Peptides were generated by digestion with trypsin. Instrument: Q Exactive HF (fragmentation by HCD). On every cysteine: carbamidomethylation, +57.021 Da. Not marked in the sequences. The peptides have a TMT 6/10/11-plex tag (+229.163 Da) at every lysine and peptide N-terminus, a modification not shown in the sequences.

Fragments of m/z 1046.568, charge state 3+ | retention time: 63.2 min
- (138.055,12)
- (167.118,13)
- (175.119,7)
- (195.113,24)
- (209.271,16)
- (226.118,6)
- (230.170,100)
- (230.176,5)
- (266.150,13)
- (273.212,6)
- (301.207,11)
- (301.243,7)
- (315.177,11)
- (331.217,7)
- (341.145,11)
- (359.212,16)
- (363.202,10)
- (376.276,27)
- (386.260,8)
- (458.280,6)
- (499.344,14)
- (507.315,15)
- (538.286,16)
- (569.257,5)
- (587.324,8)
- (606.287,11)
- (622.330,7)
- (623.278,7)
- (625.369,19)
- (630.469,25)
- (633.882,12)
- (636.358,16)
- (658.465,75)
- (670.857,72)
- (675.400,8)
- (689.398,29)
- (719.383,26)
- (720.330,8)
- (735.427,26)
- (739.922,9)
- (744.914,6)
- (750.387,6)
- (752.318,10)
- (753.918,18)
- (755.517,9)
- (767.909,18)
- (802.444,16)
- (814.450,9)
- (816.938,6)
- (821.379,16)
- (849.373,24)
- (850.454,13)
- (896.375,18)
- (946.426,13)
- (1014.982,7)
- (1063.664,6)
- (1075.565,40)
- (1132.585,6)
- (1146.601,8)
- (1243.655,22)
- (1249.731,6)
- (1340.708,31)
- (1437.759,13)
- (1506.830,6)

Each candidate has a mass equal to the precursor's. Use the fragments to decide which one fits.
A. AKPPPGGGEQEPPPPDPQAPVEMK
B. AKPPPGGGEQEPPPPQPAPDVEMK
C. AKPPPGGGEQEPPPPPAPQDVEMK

Answer C: AKPPPGGGEQEPPPPPAPQDVEMK. The b and y ions that match come to 21 for A, 22 for B and 25 for C.

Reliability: near certain
Annotated peaks: y1 +K = 376.276; y2 +M = 507.315; y3 +E = 636.358; y4 +V = 735.427; y5 +D = 850.454; y7 +PQ = 1075.565; y7(2+) = 538.286; y8 +A = 1146.601; y9 +P = 1243.655; y9(2+) = 622.330; y10 +P = 1340.708; y10(2+) = 670.857; y11 +P = 1437.759; y11(2+) = 719.383; y12(2+) +P = 767.909; b1 +A = 301.207; b2 +K = 658.465; b3 +P = 755.517; b7 = 1063.664; b9 +GE = 1249.731; b9(2+) = 625.369; b10(2+) +Q = 689.398; b11 +E = 1506.830; b11(2+) = 753.918; b12(2+) +P = 802.444; y4-H2O(2+) = 359.212; b11-H2O(2+) = 744.914; a1 = 273.212; a2 = 630.469; int(PP-CO) = 167.118; int(PP) = 195.113; int(PQ) = 226.118; int(PPA) = 266.150; int(PQD) = 341.145; int(PPPA) = 363.202; int(PQDVE) = 569.257; int(PPAPQD) = 606.287; whole tag = 230.170